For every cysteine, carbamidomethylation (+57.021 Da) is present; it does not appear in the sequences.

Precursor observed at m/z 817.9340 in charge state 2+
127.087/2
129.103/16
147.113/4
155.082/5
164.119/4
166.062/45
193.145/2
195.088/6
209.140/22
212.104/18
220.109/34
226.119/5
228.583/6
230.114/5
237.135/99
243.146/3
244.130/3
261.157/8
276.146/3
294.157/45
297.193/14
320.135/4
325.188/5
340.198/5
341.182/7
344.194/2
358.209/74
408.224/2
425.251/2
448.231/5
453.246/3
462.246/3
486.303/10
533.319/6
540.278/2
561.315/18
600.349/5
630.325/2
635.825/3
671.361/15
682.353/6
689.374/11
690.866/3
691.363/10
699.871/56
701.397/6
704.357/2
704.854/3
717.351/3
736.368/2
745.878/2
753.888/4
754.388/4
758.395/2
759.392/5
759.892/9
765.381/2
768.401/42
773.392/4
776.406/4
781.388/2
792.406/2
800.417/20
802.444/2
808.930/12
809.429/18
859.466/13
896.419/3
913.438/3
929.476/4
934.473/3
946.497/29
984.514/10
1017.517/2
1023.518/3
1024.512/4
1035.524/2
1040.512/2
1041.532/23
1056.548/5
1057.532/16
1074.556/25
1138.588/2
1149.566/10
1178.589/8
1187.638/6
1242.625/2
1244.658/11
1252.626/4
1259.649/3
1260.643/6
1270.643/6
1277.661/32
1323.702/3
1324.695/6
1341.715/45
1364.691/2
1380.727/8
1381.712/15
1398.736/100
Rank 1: VHGPGIQSGTTNKPNK [near certain]
PTMs: none
Calculated mass: 1633.8536 Da
Bonds covered: 15 of 15
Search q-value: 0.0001
Taxon: Homo sapiens
Residues the ladder does not order: none
Fragment matches: y_1 = 147.113, y_2 = 261.157, y_3 = 358.209, y_4 = 486.303, y_5 = 600.349, y_6 = 701.397, y_7 = 802.444, y_8 = 859.466, y_9 = 946.497, y_10 = 1074.556, y_11 = 1187.638, y_12 = 1244.658, y_13 = 1341.715, y_13 2+ = 671.361, y_14 = 1398.736, y_14 2+ = 699.871, y_15 2+ = 768.401, b_2 = 237.135, b_3 = 294.157, b_5 = 448.231, b_6 = 561.315, b_7 = 689.374, b_8 = 776.406, b_10 = 934.473, b_11 = 1035.524, b_12 = 1149.566, b_13 = 1277.661, y_1-H2O = 129.103, y_2-H2O = 243.146, y_2-NH3 = 244.130, y_3-H2O = 340.198, y_3-NH3 = 341.182, y_9-NH3 = 929.476, y_10-H2O = 1056.548, y_10-NH3 = 1057.532, y_13-H2O = 1323.702, y_13-NH3 = 1324.695, y_14-H2O = 1380.727, y_14-NH3 = 1381.712, y_14-H2O 2+ = 690.866, y_14-NH3 2+ = 691.363, y_15-NH3 2+ = 759.892, b_3-H2O = 276.146, b_8-H2O = 758.395, b_11-H2O = 1017.517, b_13-H2O = 1259.649, b_13-NH3 = 1260.643, b_13-H2O 2+ = 630.325, b_15-NH3 2+ = 736.368, a_2 = 209.140, a_6 = 533.319, p-H2O 2+ = 808.930, p-NH3 2+ = 809.429, int. GP-CO = 127.087, int. GP = 155.082, int. HG = 195.088, int. PN = 212.104, int. GPGI = 325.188, int. TNK = 344.194, int. PGIQSG = 540.278

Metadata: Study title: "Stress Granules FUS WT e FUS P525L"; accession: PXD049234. Source species: Homo sapiens. Recorded for this sample: material: stress granule immunoprecipitate; genotype: FUS wild type; treatment: anti-GFP pull-down (GFP-G3BP1); stress: sodium arsenite 0.5 mM. The digestion used trypsin. The mass spectrometer used was Orbitrap Exploris 480, with HCD as the fragmentation method.